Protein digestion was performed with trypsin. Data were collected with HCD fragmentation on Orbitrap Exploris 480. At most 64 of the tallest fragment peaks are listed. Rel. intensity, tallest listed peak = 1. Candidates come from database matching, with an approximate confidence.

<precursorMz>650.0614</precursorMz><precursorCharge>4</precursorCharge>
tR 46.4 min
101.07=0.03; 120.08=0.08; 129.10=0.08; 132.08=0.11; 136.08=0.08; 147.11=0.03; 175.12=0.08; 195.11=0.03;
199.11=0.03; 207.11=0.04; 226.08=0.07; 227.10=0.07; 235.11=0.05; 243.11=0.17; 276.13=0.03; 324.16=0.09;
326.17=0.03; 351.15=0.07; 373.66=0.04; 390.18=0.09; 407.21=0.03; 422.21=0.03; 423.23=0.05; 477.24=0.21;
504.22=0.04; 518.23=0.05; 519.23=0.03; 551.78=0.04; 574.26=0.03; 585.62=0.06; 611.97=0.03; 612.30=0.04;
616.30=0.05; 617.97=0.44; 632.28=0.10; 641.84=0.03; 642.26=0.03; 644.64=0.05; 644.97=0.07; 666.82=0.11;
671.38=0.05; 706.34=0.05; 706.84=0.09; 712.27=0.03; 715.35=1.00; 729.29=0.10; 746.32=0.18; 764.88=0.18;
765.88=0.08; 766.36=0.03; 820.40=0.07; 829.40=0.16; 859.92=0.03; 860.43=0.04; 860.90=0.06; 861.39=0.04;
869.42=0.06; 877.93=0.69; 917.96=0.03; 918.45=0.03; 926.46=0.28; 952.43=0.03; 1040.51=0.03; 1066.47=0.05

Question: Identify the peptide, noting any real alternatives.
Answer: NQFQNNPPEVPTENNHVGSYRR
Certainty: almost certain
Other candidates: none found

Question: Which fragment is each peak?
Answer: 715.35 y(12)++, 877.93 y(15)++, 617.97 y(16)+++, 926.46 y(16)++, 477.24 y(12)+++, 746.32 b(6), 764.88 y(13)++, 243.11 b(2), 829.40 y(14)++, 666.82 y(11)++, 632.28 b(5), 729.29 b(6)-NH3, 324.16 PPE internal, 706.84 y(12)-NH3++, 390.18 b(3), 136.08 immonium Y, 120.08 immonium F, 175.12 y(1), 227.10 PE internal, 820.40 y(14)-H2O++, 226.08 b(2)-NH3, 869.42 y(15)-NH3++, 585.62 y(15)+++, 706.34 y(12)-H2O++, 423.23 PPEV internal, 518.23 b(4), 616.30 y(10)++, 551.78 y(9)++, 504.22 FQNN internal, 326.17 PEV internal, 276.13 QF internal, 195.11 PP internal, 101.07 immonium Q, 407.21 SYR internal, 199.11 PT internal

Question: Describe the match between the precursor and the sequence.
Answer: By calculation the m/z is 650.0615, which means an error of -0.1 ppm.

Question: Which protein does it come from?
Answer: Beta-galactosidase (lacZ_10, A0A6N2VQD7, Bacteroides intestinalis), residues 122 to 143; it is shared, with other genes numbering 7.

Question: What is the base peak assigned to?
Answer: m/z 715.35: y(12)++, the last 12 residues (PTENNHVGSYRR), charge 2+.